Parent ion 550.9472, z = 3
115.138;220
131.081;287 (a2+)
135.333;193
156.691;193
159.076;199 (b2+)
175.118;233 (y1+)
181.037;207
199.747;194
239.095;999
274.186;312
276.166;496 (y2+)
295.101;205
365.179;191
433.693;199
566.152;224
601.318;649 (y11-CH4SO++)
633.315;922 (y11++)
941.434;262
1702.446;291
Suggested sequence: ASVGAPPM[+15.9949]SVPHIDTR (confidence 90%)
PTMs: oxidation on M8
Calculated monoisotopic mass: 1649.8195 Da
Error: +0.1 ppm
Bonds covered: 4 of 15
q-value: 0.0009
Protein match: Probable malate:quinone oxidoreductase (mqo, A5FGX2)
Protein positions: 294-309
Organism: Flavobacterium johnsoniae
Measured neutral mass: 1649.820 Da
Order taken from the database: A1-S2, V3-A5, P6-D14

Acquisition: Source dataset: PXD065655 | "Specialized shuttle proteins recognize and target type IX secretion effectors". The sample comes from Flavobacterium johnsoniae. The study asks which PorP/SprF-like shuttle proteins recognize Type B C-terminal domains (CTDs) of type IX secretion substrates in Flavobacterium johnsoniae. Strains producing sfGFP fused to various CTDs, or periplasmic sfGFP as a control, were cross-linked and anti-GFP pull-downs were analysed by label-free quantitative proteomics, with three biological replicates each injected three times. Protease used: trypsin. These spectra were measured on Q Exactive Plus. Where isotope peaks gave a fragment's charge, it was converted to its singly charged m/z.